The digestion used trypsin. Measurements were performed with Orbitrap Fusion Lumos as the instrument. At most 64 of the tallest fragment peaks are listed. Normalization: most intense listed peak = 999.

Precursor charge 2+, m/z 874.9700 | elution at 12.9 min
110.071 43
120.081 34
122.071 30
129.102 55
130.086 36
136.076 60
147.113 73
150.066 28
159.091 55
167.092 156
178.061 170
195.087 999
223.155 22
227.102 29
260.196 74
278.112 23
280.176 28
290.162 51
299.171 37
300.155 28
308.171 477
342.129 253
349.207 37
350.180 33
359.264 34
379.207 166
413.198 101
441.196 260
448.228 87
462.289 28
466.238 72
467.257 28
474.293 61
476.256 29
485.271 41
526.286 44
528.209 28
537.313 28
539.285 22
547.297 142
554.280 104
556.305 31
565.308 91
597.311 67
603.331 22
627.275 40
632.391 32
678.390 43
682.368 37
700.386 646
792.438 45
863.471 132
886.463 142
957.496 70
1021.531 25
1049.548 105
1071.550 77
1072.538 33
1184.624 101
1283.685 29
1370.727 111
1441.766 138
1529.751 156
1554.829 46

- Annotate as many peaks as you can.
  y1+ +K 147.11, y2+ +I 260.20, y3+ +V 359.26, y4+ +D 474.29, y5+ +E 603.33, y6+ +P 700.39, y7+ +W 886.46, y8+ +A 957.50, y9+ +N 1071.55, y10+ +L 1184.62, y11+ +V 1283.69, y12+ +S 1370.73, y13+ +A 1441.77, b2+ +GH 195.09, b3+ +I 308.17, b4+ +A 379.21, b5+ +S 466.24, b6+ +V 565.31, b7+ +L 678.39, b8+ +N 792.44, b9+ +A 863.47, b10+ +W 1049.55, y1-H2O+ 129.10, y1-NH3+ 130.09, y6-H2O+ 682.37, b3-H2O+ 290.16, b5-H2O+ 448.23, b6-H2O+ 547.30, a2+ 167.09, a3+ 280.18, a6+ 537.31, int(PE) 227.10, int(LNA) 299.17, int(PED) 342.13, int(PEDV) 441.20, int(WPED) 528.21, int(PEDVI) 554.28, H immonium 110.07, W immonium 159.09

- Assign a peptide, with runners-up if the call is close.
  GHIASVLNAWPEDVIK
Confidence: very strong

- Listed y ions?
  y1, y2, y3, y4, y5, y6, y7, y8, y9, y10, y11, y12 and y13.